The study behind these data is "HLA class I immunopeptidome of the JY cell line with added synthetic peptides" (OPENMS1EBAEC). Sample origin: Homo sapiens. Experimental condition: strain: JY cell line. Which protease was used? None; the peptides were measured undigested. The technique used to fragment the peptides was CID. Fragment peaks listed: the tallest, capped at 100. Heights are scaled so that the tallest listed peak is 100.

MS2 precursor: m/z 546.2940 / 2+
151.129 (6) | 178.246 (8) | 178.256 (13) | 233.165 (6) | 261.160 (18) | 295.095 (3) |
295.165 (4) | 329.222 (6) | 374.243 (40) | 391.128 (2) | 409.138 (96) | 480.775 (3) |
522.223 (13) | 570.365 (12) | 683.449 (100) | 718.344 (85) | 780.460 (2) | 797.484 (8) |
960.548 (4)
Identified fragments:
295.095: y2
409.138: y3
522.223: y4
718.344: y6
261.160: b2
374.243: b3
570.365: b5
683.449: b6
797.484: b7
391.128: y3-H2O
780.460: b7-NH3
233.165: a2
Possible peptides:
#1 FLLPVINEM(ox) | secure
Mods: oxidation on M9; Chemical formula: C51H82N10O14S; Calculated monoisotopic mass: 1090.5733 Da; Precursor mass error: +0.2 ppm